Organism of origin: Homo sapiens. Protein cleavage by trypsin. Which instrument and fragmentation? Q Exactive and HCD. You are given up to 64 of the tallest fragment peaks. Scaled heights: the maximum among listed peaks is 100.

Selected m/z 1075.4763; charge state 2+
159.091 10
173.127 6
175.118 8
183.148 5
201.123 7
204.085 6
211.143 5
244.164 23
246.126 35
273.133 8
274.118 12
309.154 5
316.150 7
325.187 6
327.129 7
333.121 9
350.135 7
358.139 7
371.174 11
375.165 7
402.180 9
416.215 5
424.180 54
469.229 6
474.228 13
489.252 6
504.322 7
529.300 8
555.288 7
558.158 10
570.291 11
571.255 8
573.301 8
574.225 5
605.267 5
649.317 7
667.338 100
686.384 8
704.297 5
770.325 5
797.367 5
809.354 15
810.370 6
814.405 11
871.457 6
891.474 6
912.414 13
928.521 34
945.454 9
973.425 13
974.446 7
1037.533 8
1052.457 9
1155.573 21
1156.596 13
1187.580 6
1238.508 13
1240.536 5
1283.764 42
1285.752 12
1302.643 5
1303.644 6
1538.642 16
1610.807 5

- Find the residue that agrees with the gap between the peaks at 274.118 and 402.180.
  Gap of 128.062 observed, consistent with residue mass 128.059 for glutamine (Q).

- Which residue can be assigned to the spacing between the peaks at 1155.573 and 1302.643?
  The separation is 147.070, consistent with phenylalanine (F) at residue mass 147.068.

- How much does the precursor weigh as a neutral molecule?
  Mass (neutral) 2148.938 Da, computed as (m/z − 1.00728) × 2.

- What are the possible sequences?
  C[Carbamidomethyl]IQGDNC[Carbamidomethyl]FPIMFPPNDPK (99%)

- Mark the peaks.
  244.164 = y2, 246.126 = a2, 274.118 = b2, 309.154 = internal PPN, 327.129 = internal PND, 402.180 = b3, 424.180 = internal PPND, 489.252 = internal FPIM, 570.291 = y5, 574.225 = b5, 649.317 = y6-18, 667.338 = y6, 797.367 = y7-17, 814.405 = y7, 945.454 = y8, 1155.573 = y10, 1302.643 = y11, 1303.644 = y11 M+1

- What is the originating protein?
  Lactoperoxidase (LPO, P22079), residues 250 to 267.